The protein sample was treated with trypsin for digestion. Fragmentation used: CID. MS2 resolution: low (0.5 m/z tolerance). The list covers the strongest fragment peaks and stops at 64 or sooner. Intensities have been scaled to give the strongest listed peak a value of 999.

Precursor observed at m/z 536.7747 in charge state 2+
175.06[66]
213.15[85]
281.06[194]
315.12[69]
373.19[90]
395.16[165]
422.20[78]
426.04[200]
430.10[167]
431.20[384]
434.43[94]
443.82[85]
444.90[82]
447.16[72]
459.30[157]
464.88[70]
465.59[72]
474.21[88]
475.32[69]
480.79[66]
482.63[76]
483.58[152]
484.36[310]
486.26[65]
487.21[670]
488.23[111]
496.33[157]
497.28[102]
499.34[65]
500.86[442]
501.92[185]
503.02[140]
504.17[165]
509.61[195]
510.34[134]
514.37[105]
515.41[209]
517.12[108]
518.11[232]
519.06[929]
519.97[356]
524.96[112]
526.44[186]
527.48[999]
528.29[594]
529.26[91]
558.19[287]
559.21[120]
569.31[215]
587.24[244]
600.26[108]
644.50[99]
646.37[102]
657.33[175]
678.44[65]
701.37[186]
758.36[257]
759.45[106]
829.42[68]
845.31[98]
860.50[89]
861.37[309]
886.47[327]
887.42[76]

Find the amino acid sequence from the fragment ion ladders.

Since the precursor at m/z 536.7747 has charge 2+, its neutral mass is 1071.535 Da.

Starting from water plus a proton (19.018), the y series reads from the C-terminus:
y1 175.06: +156.04 = R
y3 395.16: +220.10 = perhaps G + Y (order unknown)
y4 558.19: +163.03 = Y
y5 657.33: +99.14 = V
y6 758.36: +101.03 = T
y7 829.42: +71.06 = A
y8 886.47: +57.05 = G
MH+ - last y ion: 186.07 = perhaps W, or A + D, or E + G, or S + V (order unknown)

With a proton (1.007) as the starting point, the b ladder from the N-terminus reads:
b ion 315.12: +314.11 = perhaps K/Q + W (order unknown)
b ion 515.41: +200.29 = perhaps A + E, or L/I + S, or T + V (order unknown)
b ion 678.44: +163.03 = Y
Delta (MH+ - H2O - last b): 376.09 = unidentified residues

The steps fix [186.07]GATVY[220.10]R, where a mass stands for residues that they leave open.

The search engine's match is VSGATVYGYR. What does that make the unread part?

- VS: calculated 186.100, observed 186.07
- GY: calculated 220.085, observed 220.10
Calculated mass 1071.535 Da; observed 1071.535 Da.

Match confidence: 99%
Fragment annotation:
prec-18(2+) 527.48
y9(2+) 487.21
y8 886.47
y4 558.19
y6 758.36
b6 515.41
y5 657.33
y3 395.16
y4 isotope 559.21
y6 isotope 759.45
y8(2+) 443.82
y8 isotope 887.42
b4 315.12
y7 829.42
y1 175.06
b7 678.44